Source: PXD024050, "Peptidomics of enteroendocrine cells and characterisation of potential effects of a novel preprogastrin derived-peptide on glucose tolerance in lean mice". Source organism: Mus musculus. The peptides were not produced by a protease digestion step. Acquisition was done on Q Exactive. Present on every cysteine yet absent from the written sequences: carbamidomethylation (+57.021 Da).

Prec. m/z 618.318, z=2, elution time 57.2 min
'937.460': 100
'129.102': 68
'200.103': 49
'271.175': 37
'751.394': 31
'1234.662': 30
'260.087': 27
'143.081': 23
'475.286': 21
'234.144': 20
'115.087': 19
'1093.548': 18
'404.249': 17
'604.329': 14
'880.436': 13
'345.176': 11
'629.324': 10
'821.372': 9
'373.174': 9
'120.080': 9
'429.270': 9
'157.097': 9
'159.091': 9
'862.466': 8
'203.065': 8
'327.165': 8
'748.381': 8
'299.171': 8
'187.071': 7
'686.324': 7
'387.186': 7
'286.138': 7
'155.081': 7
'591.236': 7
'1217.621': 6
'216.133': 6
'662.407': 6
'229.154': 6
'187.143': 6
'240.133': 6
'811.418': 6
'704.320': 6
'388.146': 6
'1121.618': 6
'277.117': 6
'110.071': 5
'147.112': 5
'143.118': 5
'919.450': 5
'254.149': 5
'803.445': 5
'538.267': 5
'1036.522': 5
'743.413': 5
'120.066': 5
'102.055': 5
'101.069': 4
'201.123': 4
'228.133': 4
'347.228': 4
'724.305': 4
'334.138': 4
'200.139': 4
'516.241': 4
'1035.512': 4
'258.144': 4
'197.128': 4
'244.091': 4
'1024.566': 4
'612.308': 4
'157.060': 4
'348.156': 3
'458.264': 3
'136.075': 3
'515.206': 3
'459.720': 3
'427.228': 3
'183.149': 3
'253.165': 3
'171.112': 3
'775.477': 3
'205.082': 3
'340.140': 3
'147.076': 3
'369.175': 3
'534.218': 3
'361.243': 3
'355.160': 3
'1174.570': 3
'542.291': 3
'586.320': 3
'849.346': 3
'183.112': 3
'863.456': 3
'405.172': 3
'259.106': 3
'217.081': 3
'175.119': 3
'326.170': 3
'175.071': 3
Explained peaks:
mz,ion
937.460,y9
129.102,y1-H2O
200.103,b3
271.175,a4
751.394,y7
143.081,b2
475.286,y5
234.144,y2
115.087,a2
1093.548,y11
404.249,y4
604.329,y6
880.436,y8
120.080,Imm-F
157.097,internal GV
299.171,b4
187.071,internal GE
286.138,internal VGE
216.133,y2-H2O
240.133,internal GIS-H2O
277.117,internal EF
147.112,y1
143.118,internal GI-CO
919.450,y9-H2O
1036.522,y10
102.055,Imm-E
201.123,internal IS
228.133,internal AGV
347.228,y3
334.138,internal GEF
258.144,internal GIS
348.156,internal FEA
458.264,y5-NH3
171.112,internal GI
586.320,y6-H2O
183.112,internal IS-H2O
259.106,internal EF-H2O
Possible peptides:
- AAGVGEFEAGISK (99%)
Chemical formula: C54H86N14O19
Calculated mass: 1234.6194 Da
Intensity explained: 61%
Backbone bonds with an ion: 11 of 12
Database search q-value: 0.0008
Stretches of unproven order: none